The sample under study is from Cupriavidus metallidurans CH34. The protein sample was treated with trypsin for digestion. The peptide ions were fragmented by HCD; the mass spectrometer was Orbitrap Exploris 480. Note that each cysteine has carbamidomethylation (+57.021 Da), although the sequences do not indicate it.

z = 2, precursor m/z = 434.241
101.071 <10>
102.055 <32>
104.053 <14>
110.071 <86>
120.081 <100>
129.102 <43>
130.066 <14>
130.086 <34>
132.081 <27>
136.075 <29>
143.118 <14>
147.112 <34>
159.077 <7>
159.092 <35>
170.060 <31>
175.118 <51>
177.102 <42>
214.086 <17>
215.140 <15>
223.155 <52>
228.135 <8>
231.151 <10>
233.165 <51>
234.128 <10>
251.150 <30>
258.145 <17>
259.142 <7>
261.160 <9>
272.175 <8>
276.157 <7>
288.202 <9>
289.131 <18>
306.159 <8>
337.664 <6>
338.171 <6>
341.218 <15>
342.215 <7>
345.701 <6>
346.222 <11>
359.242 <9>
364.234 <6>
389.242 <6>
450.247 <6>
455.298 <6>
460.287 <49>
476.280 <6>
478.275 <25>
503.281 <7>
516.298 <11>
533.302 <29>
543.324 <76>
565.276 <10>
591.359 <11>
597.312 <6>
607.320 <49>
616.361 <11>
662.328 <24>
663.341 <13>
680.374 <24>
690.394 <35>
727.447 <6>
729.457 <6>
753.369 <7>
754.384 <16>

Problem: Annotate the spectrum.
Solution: {"y1": 175.118, "y2": 288.202, "y3": 359.242, "y4": 460.287, "y5": 607.320, "y6": 754.384, "b2": 261.160, "y3-NH3": 342.215, "y5-CH4SO": 543.324, "y6-CH4SO": 690.394, "a2": 233.165, "imm. M": 104.053, "imm. F": 120.081}

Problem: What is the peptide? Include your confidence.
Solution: LFM(+15.99)TALR, 99%

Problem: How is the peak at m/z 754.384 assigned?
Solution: The signal at m/z 754.384 is annotated y6: the last 6 residues (FMTALR), charge 1+.

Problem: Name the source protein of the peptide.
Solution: Isoprenyl transferase (uppS, Q1LNF4), residues 87 to 93.

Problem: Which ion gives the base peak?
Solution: The ion observed at m/z 120.081 is imm. F. It represents the immonium ion of phenylalanine.